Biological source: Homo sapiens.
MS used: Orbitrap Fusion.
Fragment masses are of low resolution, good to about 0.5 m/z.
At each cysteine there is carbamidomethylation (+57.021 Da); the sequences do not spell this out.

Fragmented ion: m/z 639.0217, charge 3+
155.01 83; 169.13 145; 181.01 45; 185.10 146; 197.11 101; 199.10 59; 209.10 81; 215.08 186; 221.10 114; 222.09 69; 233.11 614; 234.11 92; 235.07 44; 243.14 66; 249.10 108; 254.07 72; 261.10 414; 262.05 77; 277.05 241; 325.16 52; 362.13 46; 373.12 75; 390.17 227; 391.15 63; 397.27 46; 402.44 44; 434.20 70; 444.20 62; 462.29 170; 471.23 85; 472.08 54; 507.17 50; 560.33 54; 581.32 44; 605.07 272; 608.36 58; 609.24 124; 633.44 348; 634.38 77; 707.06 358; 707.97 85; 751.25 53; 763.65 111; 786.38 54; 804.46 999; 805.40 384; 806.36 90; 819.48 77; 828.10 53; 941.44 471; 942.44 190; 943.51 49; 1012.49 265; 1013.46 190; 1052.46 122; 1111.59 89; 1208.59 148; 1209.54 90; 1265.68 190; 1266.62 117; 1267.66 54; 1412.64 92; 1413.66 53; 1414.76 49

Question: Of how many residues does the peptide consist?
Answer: Length: 16 residues.

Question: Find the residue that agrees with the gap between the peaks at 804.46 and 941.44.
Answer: The spacing of 136.98 matches histidine (H), whose residue mass is 137.06.

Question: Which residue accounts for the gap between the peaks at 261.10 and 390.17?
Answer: The match is glutamate (E): gap 129.07, residue mass 129.04.

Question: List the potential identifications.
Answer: IFEIFGPVAHPFYVLR[+10.0083] [99%]

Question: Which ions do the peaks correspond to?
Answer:
m/z 185.10: y1
m/z 397.27: y3
m/z 199.10: y3^2
m/z 560.33: y4
m/z 804.46: y6
m/z 941.44: y7
m/z 471.23: y7^2
m/z 1012.49: y8
m/z 1265.68: y11
m/z 633.44: y11^2
m/z 1412.64: y12
m/z 707.06: y12^2
m/z 763.65: y13^2
m/z 828.10: y14^2
m/z 261.10: b2
m/z 390.17: b3
m/z 243.14: b2-H2O
m/z 233.11: a2
m/z 362.13: a3
m/z 605.07: y10^2 or b11^2
m/z 1111.59: y9 or b10
m/z 1208.59: y10 or b11
m/z 391.15: b3 isotope
m/z 805.40: y6 isotope
m/z 942.44: y7 isotope
m/z 1013.46: y8 isotope
m/z 1266.62: y11 isotope
m/z 1413.66: y12 isotope